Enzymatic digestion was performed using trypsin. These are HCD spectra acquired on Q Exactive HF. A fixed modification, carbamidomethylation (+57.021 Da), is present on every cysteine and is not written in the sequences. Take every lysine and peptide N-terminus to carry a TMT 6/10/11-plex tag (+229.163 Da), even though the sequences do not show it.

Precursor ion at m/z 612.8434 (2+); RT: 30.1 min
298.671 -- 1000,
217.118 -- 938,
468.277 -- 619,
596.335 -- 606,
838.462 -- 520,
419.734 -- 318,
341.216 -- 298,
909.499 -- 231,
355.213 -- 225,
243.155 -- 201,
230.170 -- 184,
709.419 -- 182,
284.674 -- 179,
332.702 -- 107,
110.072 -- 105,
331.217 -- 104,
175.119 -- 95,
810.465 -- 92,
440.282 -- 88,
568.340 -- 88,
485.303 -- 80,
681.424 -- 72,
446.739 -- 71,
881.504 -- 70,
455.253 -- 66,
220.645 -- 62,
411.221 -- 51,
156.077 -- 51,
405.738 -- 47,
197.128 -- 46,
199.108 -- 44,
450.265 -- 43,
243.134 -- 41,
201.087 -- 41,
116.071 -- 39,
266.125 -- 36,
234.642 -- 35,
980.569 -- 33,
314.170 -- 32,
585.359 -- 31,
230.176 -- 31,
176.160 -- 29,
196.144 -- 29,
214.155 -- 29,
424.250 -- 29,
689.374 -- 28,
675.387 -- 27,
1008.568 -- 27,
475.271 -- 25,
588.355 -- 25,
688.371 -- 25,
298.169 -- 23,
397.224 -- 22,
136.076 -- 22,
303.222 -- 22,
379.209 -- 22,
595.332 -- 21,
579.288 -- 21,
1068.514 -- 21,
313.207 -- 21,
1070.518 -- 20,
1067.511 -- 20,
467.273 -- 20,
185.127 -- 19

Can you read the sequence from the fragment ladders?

Neutral precursor mass: 1223.672 Da, from m/z 612.8434 at charge 2+.

b series, N-terminal residue first, counted from a proton (1.007):
b1 331.217: +330.210 = T with the terminal +229.16
b2 468.277: +137.060 = H
b3 596.335: +128.058 = Q
b4 709.419: +113.084 = L/I
b5 838.462: +129.043 = E
b6 909.499: +71.037 = A
b7 1008.568: +99.069 = V
MH+ - H2O - last b ion: 198.10 = a mass that would fit P + T

What the steps support is THQLEAV(198.10 Da); they leave the rest open. Any L could be I.

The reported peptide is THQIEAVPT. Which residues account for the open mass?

PT accounts for the 198.10 gap (calc. 198.100).
Its calculated mass is 1223.671 Da, and the precursor gives 1223.672.

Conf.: almost certain
Peak assignments:
110.072 → imm. H
197.128 → internal VP
199.108 → y2-H2O
201.087 → internal EA
217.118 → y2
230.170 → cleaved tag
243.134 → internal IE
266.125 → internal HQ
303.222 → a1
314.170 → internal IEA
331.217 → b1
355.213 → b4^2+
379.209 → internal HQI
411.221 → b5-NH3^2+
419.734 → b5^2+
440.282 → a2
446.739 → b6-NH3^2+
450.265 → b2-H2O
455.253 → b6^2+
468.277 → b2
568.340 → a3
596.335 → b3
681.424 → a4
709.419 → b4
810.465 → a5
838.462 → b5
881.504 → a6
909.499 → b6
980.569 → a7
1008.568 → b7